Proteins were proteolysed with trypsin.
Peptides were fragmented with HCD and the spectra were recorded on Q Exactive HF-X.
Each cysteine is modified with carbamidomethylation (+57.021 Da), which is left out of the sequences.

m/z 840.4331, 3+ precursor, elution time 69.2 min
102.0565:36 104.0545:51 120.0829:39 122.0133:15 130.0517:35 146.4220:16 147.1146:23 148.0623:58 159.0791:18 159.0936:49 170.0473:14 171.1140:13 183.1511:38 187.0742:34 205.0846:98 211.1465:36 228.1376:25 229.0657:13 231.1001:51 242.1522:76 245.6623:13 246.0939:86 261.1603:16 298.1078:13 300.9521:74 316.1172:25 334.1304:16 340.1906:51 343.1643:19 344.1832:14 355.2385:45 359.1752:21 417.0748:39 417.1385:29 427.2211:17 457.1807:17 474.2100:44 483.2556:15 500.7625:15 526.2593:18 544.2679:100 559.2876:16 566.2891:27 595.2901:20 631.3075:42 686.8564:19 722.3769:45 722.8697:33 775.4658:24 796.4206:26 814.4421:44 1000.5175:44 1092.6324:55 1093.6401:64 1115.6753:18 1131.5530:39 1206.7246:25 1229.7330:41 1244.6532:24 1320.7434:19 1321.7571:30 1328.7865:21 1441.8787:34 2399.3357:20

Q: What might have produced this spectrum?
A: TEIDKNIWMLQAFLGQSPLEGE (0.99)

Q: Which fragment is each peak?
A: y1 (148.0623), y2 (205.0846), y3 (334.1304), y5 (544.2679), y6 (631.3075), b2 (231.1001), b3 (344.1832), b7 (814.4421), b8 (1000.5175), b8^2+ (500.7625), b9 (1131.5530), b9^2+ (566.2891), b10 (1244.6532), b11^2+ (686.8564), b12^2+ (722.3769), y1-H2O (130.0517), y2-H2O (187.0742), y3-H2O (316.1172), y5-H2O (526.2593), b7-H2O (796.4206), internal LG (171.1140), internal PL-CO (183.1511), internal PL (211.1465), internal NI (228.1376), internal LQ (242.1522), internal FL (261.1603), internal PLE (340.1906), internal SPLE (427.2211), imm(E) (102.0565), imm(M) (104.0545), imm(F) (120.0829), imm(W) (159.0936)

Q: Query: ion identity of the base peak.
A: The peak at m/z 544.2679 is assigned to y5, which represents the last 5 residues (PLEGE), charge 1+.

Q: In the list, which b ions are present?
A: b2, b3, b7, b8, b9, b10, b11 and b12.